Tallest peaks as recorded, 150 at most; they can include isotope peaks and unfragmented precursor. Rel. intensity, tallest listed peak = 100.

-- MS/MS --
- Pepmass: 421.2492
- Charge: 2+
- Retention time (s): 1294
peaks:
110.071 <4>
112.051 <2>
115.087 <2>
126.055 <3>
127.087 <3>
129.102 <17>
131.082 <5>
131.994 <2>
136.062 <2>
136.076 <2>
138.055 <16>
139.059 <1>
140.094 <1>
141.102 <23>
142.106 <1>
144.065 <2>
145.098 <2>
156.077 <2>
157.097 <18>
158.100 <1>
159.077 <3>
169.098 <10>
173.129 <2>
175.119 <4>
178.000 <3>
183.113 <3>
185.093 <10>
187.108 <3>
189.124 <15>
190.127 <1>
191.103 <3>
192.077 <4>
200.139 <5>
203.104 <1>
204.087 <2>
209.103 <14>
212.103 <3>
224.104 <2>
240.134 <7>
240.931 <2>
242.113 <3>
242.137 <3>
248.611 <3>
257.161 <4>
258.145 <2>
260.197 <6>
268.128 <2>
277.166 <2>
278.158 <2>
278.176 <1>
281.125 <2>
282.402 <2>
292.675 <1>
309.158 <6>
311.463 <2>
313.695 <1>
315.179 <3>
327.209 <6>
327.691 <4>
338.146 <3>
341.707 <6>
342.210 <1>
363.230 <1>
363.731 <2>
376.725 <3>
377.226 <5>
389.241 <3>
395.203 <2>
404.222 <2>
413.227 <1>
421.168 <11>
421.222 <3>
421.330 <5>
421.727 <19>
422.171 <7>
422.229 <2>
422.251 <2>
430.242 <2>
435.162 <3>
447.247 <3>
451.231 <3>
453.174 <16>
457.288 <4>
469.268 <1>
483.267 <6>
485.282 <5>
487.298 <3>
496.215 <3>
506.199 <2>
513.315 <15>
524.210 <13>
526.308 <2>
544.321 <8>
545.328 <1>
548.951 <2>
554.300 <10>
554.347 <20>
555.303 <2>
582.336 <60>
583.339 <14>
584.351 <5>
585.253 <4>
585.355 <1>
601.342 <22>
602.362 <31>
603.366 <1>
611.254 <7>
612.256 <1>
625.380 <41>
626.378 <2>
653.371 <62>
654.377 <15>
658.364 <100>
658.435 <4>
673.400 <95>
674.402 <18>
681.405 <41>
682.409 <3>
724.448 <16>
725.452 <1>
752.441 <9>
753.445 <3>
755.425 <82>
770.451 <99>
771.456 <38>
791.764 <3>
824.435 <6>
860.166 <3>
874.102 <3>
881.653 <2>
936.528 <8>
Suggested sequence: APASRAVVA
Confidence: near certain
Could also be: -
PTMs: none
Theoretical neutral mass: 840.4818 Da
Error: +2.5 ppm
Share of listed intensity explained: 48%
Protein: AT-rich interactive domain-containing protein 2 (ARID2, Q68CP9)
Residues: 498-506
Species: Homo sapiens
Measured neutral mass: 840.484 Da
Peaks accounted for: 141.102 is a2; 142.106 is a2 isotope; 169.098 is b2; 189.124 is y2; 190.127 is y2 isotope; 240.134 is b3; 242.137 is b5++; 309.158 is b4-H2O; 315.179 is internal-ASR; 376.725 is b8++; 483.267 is b5; 526.308 is a6; 554.300 is b6; 555.303 is b6 isotope; 582.336 is internal-PASRAV; 583.339 is internal-PASRAV isotope; 584.351 is y6-H2O; 585.355 is y6-H2O isotope; 602.362 is y6; 603.366 is y6 isotope; 625.380 is a7; 626.378 is a7 isotope; 653.371 is b7; 654.377 is b7 isotope; 673.400 is y7; 674.402 is y7 isotope; 724.448 is a8; 725.452 is a8 isotope; 752.441 is b8; 753.445 is b8 isotope; 770.451 is y8; 771.456 is y8 isotope

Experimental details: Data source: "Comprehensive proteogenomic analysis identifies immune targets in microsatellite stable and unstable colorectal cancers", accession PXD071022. The biological material was derived from Homo sapiens. Experimental condition: material: primary tumor tissue (colon); clinical group: colorectal adenocarcinoma; extract: HLA class I peptides (W6/32 immunoprecipitation). No protease was used to prepare these peptides. MS used: Orbitrap Ascend.